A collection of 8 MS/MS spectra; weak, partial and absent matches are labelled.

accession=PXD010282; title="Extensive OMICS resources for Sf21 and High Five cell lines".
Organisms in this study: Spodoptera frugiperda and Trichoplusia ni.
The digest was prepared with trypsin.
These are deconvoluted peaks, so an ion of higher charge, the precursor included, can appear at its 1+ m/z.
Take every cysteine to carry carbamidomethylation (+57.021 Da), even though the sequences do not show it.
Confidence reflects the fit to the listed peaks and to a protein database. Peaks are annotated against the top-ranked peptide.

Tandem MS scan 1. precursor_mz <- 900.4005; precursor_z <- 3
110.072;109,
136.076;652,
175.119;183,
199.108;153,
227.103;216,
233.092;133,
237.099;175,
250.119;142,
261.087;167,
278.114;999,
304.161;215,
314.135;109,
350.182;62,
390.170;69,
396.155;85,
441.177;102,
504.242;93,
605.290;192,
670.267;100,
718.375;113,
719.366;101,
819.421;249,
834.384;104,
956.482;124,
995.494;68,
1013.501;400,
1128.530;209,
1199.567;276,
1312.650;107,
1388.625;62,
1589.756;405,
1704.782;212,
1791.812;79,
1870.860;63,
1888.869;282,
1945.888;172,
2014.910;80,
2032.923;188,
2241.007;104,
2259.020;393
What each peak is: {"110.07": "immonium H", "136.08": "immonium Y", "175.12": "y1", "199.11": "PE-CO internal", "227.10": "PE internal", "250.12": "a2", "261.09": "b2-NH3", "278.11": "b2", "304.16": "y2", "314.14": "PES internal", "441.18": "b3", "504.24": "y4", "605.29": "y5", "718.38": "y6", "819.42": "y7", "956.48": "y8", "995.49": "y9-H2O", "1013.50": "y9", "1128.53": "y10", "1199.57": "y11", "1312.65": "y12", "1589.76": "y15", "1704.78": "y16", "1791.81": "y17", "1870.86": "y18-H2O", "1888.87": "y18", "1945.89": "y19", "2014.91": "y20-H2O", "2032.92": "y20", "2241.01": "y22-H2O", "2259.02": "y22"}
Proposed peptide: YNYPESGPSDGGYLADGHTLTAEER (very strong)
Error: +0.5 ppm | Order not shown by the fragments: Y1-N2, P4-E5, G11-Y13, A22-E23

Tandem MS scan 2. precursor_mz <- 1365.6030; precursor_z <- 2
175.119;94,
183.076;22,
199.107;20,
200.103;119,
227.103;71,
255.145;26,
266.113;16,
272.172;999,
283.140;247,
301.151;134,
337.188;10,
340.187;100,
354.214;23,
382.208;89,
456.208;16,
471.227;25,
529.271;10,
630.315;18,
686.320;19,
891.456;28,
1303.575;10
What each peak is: {"175.12": "y1", "183.08": "b2-NH3", "199.11": "PE-CO internal", "200.10": "b2", "227.10": "PE internal", "255.15": "y2-NH3", "272.17": "y2", "283.14": "b3-H2O", "301.15": "b3", "340.19": "PEL internal", "382.21": "b4-H2O", "529.27": "y5", "630.32": "y6"}
Proposed peptide: AQTVPELM[+15.9949]SQM[+15.9949]FNSQNMMTAADPR (very weak); alternatively AQTVPELMSQM[+15.9949]FNSQNM[+15.9949]MTAADPR (very weak); alternatively AQTVPELMSQM[+15.9949]FNSQNMM[+15.9949]TAADPR (very weak); alternatively AQTVPELM[+15.9949]SQMFNSQNM[+15.9949]MTAADPR (very weak)

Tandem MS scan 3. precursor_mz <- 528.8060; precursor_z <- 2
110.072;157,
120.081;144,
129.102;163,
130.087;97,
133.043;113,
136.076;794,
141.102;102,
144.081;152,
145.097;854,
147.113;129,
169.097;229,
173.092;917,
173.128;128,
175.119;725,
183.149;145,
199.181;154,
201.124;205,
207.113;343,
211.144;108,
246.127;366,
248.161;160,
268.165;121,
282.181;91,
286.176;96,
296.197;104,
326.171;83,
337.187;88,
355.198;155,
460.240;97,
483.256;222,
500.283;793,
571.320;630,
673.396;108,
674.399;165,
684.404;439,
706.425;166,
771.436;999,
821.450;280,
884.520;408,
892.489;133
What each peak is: {"141.10": "AP-CO internal", "145.10": "a2", "169.10": "AP internal", "173.09": "b2", "173.13": "LS-CO internal", "175.12": "y1", "183.15": "PL-CO internal", "201.12": "LS internal", "211.14": "PL internal", "268.17": "b3-H2O", "282.18": "LAP internal", "286.18": "b3", "326.17": "PLD internal", "355.20": "b4-H2O", "483.26": "y4-NH3", "500.28": "y4", "571.32": "y5", "684.40": "y6", "771.44": "y7", "884.52": "y8"}
Proposed peptide: TALSLAPLDR (very strong)
Error: -0.1 ppm | Order not shown by the fragments: T1-A2, P7-D9

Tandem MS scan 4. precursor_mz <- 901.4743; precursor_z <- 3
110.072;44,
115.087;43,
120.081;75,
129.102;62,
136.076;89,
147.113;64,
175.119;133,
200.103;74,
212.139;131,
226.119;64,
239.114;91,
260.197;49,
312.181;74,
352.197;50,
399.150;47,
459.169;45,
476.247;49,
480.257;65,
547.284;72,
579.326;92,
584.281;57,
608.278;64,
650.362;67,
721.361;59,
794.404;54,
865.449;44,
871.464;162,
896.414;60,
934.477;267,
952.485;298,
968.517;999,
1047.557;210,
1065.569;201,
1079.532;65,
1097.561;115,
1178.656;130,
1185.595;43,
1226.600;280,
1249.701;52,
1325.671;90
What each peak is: {"110.07": "immonium H", "175.12": "y1", "200.10": "AQ internal", "226.12": "PQ internal", "239.11": "b2", "352.20": "b3", "476.25": "y4", "480.26": "b4", "547.28": "y5", "579.33": "b5", "650.36": "b6", "865.45": "b8", "871.46": "y8", "934.48": "b9-H2O", "952.49": "b9", "968.52": "y9", "1047.56": "b10-H2O", "1065.57": "b10", "1097.56": "y10", "1178.66": "b11", "1226.60": "y11", "1249.70": "b12", "1325.67": "y12"}
Proposed peptide: THIQVATNSLLAQVEEPPQVASVDR (very strong)
Error: -0.9 ppm | Order not shown by the fragments: T1-H2, T7-N8, P18-V20, S22-D24

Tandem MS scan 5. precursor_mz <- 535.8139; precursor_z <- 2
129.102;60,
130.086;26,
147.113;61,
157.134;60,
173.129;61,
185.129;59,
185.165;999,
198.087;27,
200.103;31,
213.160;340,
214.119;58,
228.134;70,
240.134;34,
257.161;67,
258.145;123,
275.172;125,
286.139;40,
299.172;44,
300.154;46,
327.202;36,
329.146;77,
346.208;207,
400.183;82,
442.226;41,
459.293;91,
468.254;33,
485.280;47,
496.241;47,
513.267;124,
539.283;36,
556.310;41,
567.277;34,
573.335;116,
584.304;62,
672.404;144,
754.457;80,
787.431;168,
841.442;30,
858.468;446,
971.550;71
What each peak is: {"129.10": "y1-H2O", "130.09": "y1-NH3", "147.11": "y1", "157.13": "LA-CO internal", "185.13": "LA internal", "185.17": "a2", "200.10": "AQ internal", "213.16": "b2", "214.12": "VN internal", "228.13": "NL internal", "257.16": "y2-H2O", "258.15": "y2-NH3", "275.17": "y2", "286.14": "ADV internal", "299.17": "NLA internal", "300.15": "LAD internal", "327.20": "VNL internal", "329.15": "DVN internal", "346.21": "y3", "400.18": "ADVN internal", "459.29": "y4", "556.31": "y5-NH3", "573.34": "y5", "672.40": "y6", "787.43": "y7", "841.44": "y8-NH3", "858.47": "y8", "971.55": "y9"}
Proposed peptide: VLADVNLAQK (very strong)
Error: +0.1 ppm | Order not shown by the fragments: none

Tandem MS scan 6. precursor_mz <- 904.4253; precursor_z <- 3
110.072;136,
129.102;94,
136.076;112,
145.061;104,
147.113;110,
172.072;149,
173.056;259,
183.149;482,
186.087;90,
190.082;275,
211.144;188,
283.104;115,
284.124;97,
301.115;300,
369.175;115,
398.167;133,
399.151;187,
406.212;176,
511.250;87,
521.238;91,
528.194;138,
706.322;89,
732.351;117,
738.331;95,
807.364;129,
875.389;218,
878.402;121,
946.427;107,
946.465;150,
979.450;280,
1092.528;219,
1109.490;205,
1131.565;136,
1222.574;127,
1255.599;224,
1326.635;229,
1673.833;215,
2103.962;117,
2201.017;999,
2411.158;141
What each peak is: {"110.07": "immonium H", "129.10": "y1-H2O", "136.08": "immonium Y", "145.06": "a2", "147.11": "y1", "173.06": "b2", "183.15": "PL-CO internal", "186.09": "GQ internal", "211.14": "PL internal", "283.10": "b3-H2O", "284.12": "PGE internal", "301.12": "b3", "398.17": "b4", "399.15": "PGED internal", "406.21": "y3", "511.25": "b5", "521.24": "y4", "528.19": "PGEDE internal", "706.32": "y6", "732.35": "y13++", "807.36": "y7", "878.40": "y8", "979.45": "y9", "1092.53": "y10", "1255.60": "y11", "1326.64": "y12", "1673.83": "y15", "2103.96": "y19", "2201.02": "y20", "2411.16": "y22"}
Proposed peptide: DGQPLPGEDEPLHAYITATNADCVK (very strong)
Error: -0.1 ppm | Order not shown by the fragments: D1-G2, G7-E10, P11-L12, N20-A21, C23-V24

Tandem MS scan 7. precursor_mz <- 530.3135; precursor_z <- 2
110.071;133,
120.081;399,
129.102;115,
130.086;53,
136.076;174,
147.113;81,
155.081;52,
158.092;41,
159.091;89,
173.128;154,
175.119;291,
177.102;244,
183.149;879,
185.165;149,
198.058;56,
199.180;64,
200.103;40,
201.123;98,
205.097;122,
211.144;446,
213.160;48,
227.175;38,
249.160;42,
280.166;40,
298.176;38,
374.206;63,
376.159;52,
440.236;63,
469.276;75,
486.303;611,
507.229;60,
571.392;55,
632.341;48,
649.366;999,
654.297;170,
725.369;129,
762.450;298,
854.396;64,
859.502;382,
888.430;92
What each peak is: {"136.08": "immonium Y", "158.09": "y1-NH3", "173.13": "a2", "175.12": "y1", "183.15": "PI-CO internal", "201.12": "b2", "211.14": "PI internal", "280.17": "b3-H2O", "298.18": "b3", "374.21": "PIY internal", "469.28": "y4-NH3", "486.30": "y4", "632.34": "y5-NH3", "649.37": "y5", "762.45": "y6", "859.50": "y7"}
Proposed peptide: LSPIYPTLR (very strong)
Error: +0.0 ppm | Order not shown by the fragments: L1-S2, P6-L8

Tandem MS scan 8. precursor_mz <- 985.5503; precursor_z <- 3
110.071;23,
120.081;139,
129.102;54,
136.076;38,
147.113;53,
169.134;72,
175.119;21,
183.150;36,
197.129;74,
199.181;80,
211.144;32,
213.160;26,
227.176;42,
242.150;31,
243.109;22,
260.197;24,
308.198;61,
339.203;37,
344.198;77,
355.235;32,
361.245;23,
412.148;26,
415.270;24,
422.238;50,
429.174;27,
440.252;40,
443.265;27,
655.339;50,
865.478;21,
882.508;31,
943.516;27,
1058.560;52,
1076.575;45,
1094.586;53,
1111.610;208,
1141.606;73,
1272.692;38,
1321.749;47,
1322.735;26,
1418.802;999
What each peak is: {"110.07": "immonium H", "120.08": "immonium F", "129.10": "y1-H2O", "147.11": "y1", "169.13": "PV-CO internal", "183.15": "PL-CO internal", "197.13": "PV internal", "199.18": "a2", "211.14": "PL internal", "227.18": "b2", "242.15": "IQ internal", "243.11": "QGG internal", "260.20": "y2", "308.20": "PPL internal", "339.20": "PLGA internal", "344.20": "PVF internal", "355.24": "b3", "361.25": "y3", "440.25": "PLGAT internal", "443.27": "PVFV internal", "655.34": "b7", "865.48": "b9", "882.51": "y17++", "943.52": "y9", "1076.58": "b12-H2O", "1094.59": "b12", "1111.61": "y11", "1272.69": "b14-H2O", "1321.75": "y13", "1418.80": "y14"}
Proposed peptide: LIQGGGEPLGATPVFVPPLPAGHSTTVTLK (strong)
Error: +0.5 ppm | Order not shown by the fragments: G4-E7, P8-L9, G10-T12, V14-V16, P18-L19, P20-A21, G22-V27